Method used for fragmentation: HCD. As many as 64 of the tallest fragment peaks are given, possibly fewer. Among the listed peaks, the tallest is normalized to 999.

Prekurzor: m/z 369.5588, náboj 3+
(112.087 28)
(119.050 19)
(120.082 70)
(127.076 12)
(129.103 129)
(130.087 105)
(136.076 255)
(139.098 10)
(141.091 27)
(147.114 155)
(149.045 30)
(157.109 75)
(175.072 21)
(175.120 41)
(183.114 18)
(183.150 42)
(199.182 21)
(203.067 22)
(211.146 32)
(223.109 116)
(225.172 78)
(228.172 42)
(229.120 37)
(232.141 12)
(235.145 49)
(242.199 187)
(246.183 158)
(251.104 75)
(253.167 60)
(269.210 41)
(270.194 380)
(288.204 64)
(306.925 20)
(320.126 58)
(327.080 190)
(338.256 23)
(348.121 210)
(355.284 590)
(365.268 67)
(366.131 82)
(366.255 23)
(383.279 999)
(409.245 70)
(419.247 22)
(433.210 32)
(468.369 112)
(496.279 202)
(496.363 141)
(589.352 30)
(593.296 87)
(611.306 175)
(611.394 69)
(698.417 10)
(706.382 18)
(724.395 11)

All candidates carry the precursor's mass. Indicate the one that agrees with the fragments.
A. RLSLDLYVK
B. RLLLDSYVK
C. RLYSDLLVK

Select B (RLLLDSYVK). Matches among the b and y ions: 6 for A, 11 for B and 4 for C.

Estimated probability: 0.99
Fragment ions: imm R-NH3 at 112.087 | y1-H2O at 129.103 | y1-NH3 at 130.087 | imm Y at 136.076 | y1 at 147.114 | int. DS-CO at 175.072 | int. DS at 203.067 | int. SY-CO at 223.109 | y2-H2O at 228.172 | int. LD at 229.120 | a2 at 242.199 | y2 at 246.183 | int. SY at 251.104 | b2-NH3 at 253.167 | b2 at 270.194 | int. DSY-H2O at 348.121 | a3 at 355.284 | b3-H2O at 365.268 | int. DSY at 366.131 | b3-NH3 at 366.255 | b3 at 383.279 | y3 at 409.245 | a4 at 468.369 | y4 at 496.279 | b4 at 496.363 | y5-H2O at 593.296 | y5 at 611.306 | b5 at 611.394 | b6 at 698.417 | y6-H2O at 706.382 | y6 at 724.395